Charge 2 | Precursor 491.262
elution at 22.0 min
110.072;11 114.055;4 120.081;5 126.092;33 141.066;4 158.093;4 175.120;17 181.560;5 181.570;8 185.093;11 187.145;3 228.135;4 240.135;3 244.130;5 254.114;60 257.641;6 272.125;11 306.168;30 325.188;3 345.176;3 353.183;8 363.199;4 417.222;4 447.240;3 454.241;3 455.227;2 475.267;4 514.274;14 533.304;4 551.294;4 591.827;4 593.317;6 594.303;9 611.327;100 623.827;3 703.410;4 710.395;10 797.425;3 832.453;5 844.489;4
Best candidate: (+42.01)-AASVPPGGQR
Match probability: 99%
Monoisotopic mass: 980.5039 Da
Matched intensity: 69%
Protein: Protein transport protein SBH2 (SBH2, P52871)
Order taken from the database: G7-Q9
Annotation:
114.055 b1
158.093 y1-NH3
175.120 y1
185.093 b2
244.130 a3
254.114 b3-H2O
257.641 y5²⁺
272.125 b3
306.168 y6²⁺
353.183 b4-H2O
417.222 y4
514.274 y5
594.303 y6-NH3
611.327 y6
710.395 y7
797.425 y8

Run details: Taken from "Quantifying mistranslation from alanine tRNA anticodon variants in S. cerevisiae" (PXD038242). The origin of the sample is Saccharomyces cerevisiae. Recorded for this sample: material: cells; medium: medium lacking leucine and uracil. Protein cleavage by trypsin. Acquisition: HCD on Orbitrap Eclipse.